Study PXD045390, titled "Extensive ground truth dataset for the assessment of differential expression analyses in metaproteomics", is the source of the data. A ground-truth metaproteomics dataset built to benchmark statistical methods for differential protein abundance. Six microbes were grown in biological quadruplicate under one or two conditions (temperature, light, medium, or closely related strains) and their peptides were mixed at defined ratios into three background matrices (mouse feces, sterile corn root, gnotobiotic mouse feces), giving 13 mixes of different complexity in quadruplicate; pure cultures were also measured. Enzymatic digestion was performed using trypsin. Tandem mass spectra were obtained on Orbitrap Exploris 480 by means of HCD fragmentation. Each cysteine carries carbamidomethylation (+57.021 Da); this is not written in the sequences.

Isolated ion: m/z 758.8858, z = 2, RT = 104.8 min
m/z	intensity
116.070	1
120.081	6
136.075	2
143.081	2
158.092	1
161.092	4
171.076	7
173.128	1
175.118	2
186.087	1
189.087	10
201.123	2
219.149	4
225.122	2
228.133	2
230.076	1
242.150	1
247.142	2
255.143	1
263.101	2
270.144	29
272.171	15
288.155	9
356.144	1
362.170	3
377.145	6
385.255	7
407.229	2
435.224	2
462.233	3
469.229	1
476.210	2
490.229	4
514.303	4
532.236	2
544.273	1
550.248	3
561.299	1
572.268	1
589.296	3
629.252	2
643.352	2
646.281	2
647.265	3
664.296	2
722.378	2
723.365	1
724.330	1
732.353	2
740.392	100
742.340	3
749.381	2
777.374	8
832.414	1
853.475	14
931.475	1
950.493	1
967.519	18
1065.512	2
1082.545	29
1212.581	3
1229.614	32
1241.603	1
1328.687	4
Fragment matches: 120.081 -> imm F; 158.092 -> y1-17; 161.092 -> a2; 171.076 -> b2-18; 173.128 -> internal TV-28; 175.118 -> y1; 189.087 -> b2; 201.123 -> internal TV; 219.149 -> internal VF-28; 228.133 -> internal NL; 230.076 -> internal DN; 247.142 -> internal VF; 255.143 -> y2-17; 263.101 -> internal FD; 270.144 -> b3-18; 272.171 -> y2; 288.155 -> b3; 356.144 -> internal PEE; 362.170 -> internal VFD; 377.145 -> internal FDN; 385.255 -> y3; 407.229 -> a4; 435.224 -> b4; 469.229 -> internal LPEE; 476.210 -> internal VFDN; 490.229 -> internal FDNL; 514.303 -> y4; 532.236 -> b5-18; 550.248 -> b5; 646.281 -> b6-18; 647.265 -> b6-17; 664.296 -> b6; 722.378 -> y6-18; 723.365 -> y6-17; 740.392 -> y6; 749.381 -> a7; 777.374 -> b7; 853.475 -> y7; 950.493 -> y8-17; 967.519 -> y8; 1065.512 -> y9-17; 1082.545 -> y9; 1212.581 -> y10-17; 1229.614 -> y10; 1328.687 -> y11
Shortlist:
1. STVFDNLPEELPR: confident
Modifications: none; Molecular formula: C67H105N17O23; Calculated monoisotopic mass: 1515.7569 Da; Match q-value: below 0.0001; Observed mass: 1515.757 Da; Order not fixed by the main ion series: S1-T2, P8-E9